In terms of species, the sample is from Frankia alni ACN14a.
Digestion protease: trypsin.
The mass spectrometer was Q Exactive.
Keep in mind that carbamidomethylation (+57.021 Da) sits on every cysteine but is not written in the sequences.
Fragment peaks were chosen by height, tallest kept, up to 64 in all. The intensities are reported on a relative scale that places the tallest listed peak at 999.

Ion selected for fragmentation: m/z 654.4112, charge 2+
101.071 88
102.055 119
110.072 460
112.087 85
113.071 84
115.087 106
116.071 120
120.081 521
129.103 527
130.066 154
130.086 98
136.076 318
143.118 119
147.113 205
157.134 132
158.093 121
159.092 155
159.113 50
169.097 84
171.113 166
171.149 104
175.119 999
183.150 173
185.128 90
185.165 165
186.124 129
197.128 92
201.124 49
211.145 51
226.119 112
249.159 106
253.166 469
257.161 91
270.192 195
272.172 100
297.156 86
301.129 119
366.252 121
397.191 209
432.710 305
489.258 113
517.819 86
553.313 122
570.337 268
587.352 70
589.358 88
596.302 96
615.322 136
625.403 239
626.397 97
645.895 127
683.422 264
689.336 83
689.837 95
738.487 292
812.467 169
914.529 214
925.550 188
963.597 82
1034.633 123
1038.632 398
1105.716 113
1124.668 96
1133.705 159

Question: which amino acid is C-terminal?
Arginine (R)

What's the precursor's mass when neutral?
In daltons, 1306.808, from (m/z − 1.00728) × 2.

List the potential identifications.
LRLLEIPQAVR
P(correct): 99%

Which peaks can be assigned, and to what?
101.071 (Q immonium), 102.055 (E immonium), 112.087 (R-NH3 immonium), 143.118 (int AV-CO), 158.093 (y(1)-NH3), 171.113 (int AV), 175.119 (y(1)), 183.150 (int IP-CO), 211.145 (int IP), 226.119 (int PQ), 253.166 (b(2)-NH3), 257.161 (y(2)-NH3), 270.192 (b(2)), 297.156 (int PQA), 366.252 (b(3)-NH3), 517.819 (b(9)^2+), 553.313 (y(5)-NH3), 570.337 (y(5)), 589.358 (y(10)-NH3^2+), 625.403 (b(5)), 645.895 (precursor-NH3^2+), 683.422 (y(6)), 738.487 (b(6)), 812.467 (y(7)), 925.550 (y(8)), 963.597 (b(8)), 1034.633 (b(9)), 1038.632 (y(9)), 1105.716 (a(10)), 1133.705 (b(10))

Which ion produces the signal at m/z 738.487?
m/z 738.487 represents b(6), namely the first 6 residues (LRLLEI), charge 1+.

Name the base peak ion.
The peak at m/z 175.119 is the ion y(1), which here means the last residue (R), charge 1+.

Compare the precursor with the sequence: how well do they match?
The calculated m/z is 654.4115, so the error is -0.5 ppm.

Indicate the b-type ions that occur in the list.
b2, b5, b6, b8, b9 and b10.